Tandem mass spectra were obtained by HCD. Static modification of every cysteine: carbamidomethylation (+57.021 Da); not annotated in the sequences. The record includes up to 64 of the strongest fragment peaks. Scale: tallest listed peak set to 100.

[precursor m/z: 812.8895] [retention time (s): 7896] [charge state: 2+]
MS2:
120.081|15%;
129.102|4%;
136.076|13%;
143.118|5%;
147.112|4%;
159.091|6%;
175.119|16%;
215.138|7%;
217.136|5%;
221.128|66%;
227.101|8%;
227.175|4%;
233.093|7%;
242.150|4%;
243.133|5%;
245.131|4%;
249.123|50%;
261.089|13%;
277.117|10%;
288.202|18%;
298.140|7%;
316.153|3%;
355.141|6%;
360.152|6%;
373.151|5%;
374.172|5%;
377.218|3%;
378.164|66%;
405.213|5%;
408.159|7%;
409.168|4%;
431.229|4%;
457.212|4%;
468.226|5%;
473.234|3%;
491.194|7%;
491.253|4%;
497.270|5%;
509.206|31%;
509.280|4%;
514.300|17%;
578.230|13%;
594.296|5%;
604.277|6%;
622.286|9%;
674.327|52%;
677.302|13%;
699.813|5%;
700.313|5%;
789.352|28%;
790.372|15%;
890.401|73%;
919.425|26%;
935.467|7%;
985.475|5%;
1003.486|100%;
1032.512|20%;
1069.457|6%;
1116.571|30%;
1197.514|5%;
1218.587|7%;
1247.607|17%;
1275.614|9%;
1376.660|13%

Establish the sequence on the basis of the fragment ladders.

With a charge of 2+, the precursor at m/z 812.8895 amounts to 1623.764 Da as a neutral molecule.

Beginning at water plus a proton (19.018), read the y ions from the C-terminus:
y1 175.119: +156.101 = R
y2 288.202: +113.083 = L/I
y4 514.300: +226.098 = a gap that fits E + P (order open)
y5 674.327: +160.027 = C(+57.02)
y6 789.352: +115.025 = D
y7 890.401: +101.049 = T
y8 1003.486: +113.085 = L/I
y9 1116.571: +113.085 = L/I
y10 1247.607: +131.036 = M
y11 1376.660: +129.053 = E
MH+ - last y ion: 248.11 = a gap that fits F + T (order open)

b-ion series, N-terminus onward, starting at 1.007 (a proton):
b2 249.123: +248.116 = a gap that fits F + T (order open)
b3 378.164: +129.041 = E
b4 509.206: +131.042 = M
b5 622.286: +113.080 = L/I

Combined: <gap 248.116>EMLLTDC<gap 226.098>LR. These steps give only the mass of each gap. I and L are not distinguished.

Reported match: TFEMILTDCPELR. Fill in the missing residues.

248.116 = TF (calculated 248.116)
226.098 = PE (calculated 226.095)
Calculated mass 1623.764 Da; observed 1623.764 Da.

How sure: 0.99
Peak labels:
* 175.119 = y1
* 288.202 = y2
* 514.300 = y4
* 674.327 = y5
* 789.352 = y6
* 890.401 = y7
* 1003.486 = y8
* 1116.571 = y9
* 1247.607 = y10
* 1376.660 = y11
* 249.123 = b2
* 378.164 = b3
* 509.206 = b4
* 622.286 = b5
* 497.270 = y4-NH3
* 985.475 = y8-H2O
* 360.152 = b3-H2O
* 491.194 = b4-H2O
* 604.277 = b5-H2O
* 221.128 = a2
* 594.296 = a5
* 215.138 = internal LT
* 217.136 = internal MI-CO
* 227.101 = internal PE
* 227.175 = internal IL
* 233.093 = internal EM-CO
* 243.133 = internal EL
* 245.131 = internal MI
* 261.089 = internal EM
* 277.117 = internal FE
* 374.172 = internal EMI
* 408.159 = internal FEM
* 120.081 = immonium F